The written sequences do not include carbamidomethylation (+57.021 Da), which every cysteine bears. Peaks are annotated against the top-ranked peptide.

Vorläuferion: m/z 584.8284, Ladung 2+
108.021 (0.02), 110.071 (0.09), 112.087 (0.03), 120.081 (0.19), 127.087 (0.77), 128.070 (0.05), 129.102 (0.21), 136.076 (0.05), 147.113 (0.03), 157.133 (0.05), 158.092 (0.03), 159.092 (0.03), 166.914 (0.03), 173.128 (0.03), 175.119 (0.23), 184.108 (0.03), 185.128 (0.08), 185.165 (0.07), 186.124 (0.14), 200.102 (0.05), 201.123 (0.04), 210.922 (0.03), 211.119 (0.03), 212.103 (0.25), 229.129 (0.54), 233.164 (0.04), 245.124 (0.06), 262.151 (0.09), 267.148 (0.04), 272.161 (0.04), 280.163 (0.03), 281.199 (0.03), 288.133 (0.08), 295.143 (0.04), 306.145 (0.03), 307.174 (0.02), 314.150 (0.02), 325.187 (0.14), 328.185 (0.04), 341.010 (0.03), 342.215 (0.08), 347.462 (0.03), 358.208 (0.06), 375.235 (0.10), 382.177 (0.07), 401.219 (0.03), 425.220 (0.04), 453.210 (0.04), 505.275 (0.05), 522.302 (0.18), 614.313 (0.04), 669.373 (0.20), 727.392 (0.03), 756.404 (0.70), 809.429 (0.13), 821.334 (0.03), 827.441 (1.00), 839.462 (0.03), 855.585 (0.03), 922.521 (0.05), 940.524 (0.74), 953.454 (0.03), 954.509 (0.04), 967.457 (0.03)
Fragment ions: y1 +R at 175.12 | y2 +S at 262.15 | y3 +L at 375.24 | y4 +F at 522.30 | y5 +F at 669.37 | y6 +S at 756.40 | y7 +A at 827.44 | y8 +L at 940.52 | b2 +(+43.01)-GK at 229.13 | b3 +L at 342.22 | y1-17 at 158.09 | y2-17 at 245.12 | y3-17 at 358.21 | y4-17 at 505.28 | y7-18 at 809.43 | y8-18 at 922.52 | b2-18 at 211.12 | b2-17 at 212.10 | b3-17 at 325.19 | internal-LA-28 at 157.13 | internal-LS-28 at 173.13 | internal-LA at 185.13 | internal-LS at 201.12 | internal-FF-28 at 267.15 | internal-LAS at 272.16 | internal-ASF-18 at 288.13 | internal-FF at 295.14 | internal-ASF at 306.15 | internal-SFF at 382.18 | internal-ASFF at 453.21 | imm. R-17 at 112.09 | imm. F at 120.08
Leading candidate: (+43.01)-GKLASFFLSR (0.99)
Modified residues: carbamylation on the N-terminus
Molecular formula: C54H85N15O14
Error: +1.9 ppm
Cleavages seen: 8 of 9
From protein: Proline-, glutamic acid- and leucine-rich protein 1 (PELP1, Q8IZL8)
Organism: Homo sapiens
Neutral mass: 1167.642 Da
Order taken from the database: G1-K2

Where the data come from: Organism: Homo sapiens. Sample details: clinical group: histologically normal; time: adult; material: CD4+ T cells; extract: SDS-PAGE gel protein fractionation; method: gel fractionation, LTQ Orbitrap Velos; fraction: 38. Digestion of the proteins employed trypsin. MS2 fragmentation method: HCD.